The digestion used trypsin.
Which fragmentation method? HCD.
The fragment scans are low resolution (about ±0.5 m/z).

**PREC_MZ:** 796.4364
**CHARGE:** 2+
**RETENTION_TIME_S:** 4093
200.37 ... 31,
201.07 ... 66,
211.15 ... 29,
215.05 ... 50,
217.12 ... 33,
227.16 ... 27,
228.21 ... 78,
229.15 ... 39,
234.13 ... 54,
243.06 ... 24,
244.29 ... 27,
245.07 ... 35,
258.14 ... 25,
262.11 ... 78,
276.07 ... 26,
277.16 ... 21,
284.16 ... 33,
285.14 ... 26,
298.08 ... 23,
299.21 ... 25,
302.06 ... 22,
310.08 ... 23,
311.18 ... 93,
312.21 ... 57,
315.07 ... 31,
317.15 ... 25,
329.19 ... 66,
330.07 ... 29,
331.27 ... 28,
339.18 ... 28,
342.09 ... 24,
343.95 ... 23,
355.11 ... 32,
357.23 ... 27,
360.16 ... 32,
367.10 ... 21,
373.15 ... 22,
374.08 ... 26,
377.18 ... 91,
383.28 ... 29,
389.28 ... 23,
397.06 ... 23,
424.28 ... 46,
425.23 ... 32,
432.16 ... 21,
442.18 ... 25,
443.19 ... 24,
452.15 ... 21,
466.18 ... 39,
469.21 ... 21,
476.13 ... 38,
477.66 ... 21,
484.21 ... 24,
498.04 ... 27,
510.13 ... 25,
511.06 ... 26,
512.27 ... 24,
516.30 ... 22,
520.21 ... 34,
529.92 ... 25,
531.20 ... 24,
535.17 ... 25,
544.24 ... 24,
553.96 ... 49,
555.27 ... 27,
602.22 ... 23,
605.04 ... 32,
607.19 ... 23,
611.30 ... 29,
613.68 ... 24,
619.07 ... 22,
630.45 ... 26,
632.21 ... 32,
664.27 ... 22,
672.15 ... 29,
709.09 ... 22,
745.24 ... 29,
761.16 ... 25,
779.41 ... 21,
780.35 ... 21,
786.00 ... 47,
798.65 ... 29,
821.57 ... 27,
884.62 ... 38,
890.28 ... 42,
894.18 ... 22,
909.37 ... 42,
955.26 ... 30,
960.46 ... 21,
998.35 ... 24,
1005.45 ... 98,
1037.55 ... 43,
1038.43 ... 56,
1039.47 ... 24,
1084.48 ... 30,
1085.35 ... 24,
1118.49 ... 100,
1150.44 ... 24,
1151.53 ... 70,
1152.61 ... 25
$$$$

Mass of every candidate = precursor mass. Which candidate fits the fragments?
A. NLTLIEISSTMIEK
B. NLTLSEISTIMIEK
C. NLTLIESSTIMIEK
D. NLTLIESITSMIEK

Option: D; peptide: NLTLIESITSMIEK.

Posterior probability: 99%
Fragment matches:
mz,ion
211.15,b2-NH3
228.21,b2
258.14,y2-H2O
276.07,y2
311.18,b3-H2O
329.19,b3
389.28,y3
424.28,b4-H2O
442.18,b4
520.21,y4
555.27,b5
607.19,y5
821.57,y7
884.62,b8
1037.55,y9
1150.44,y10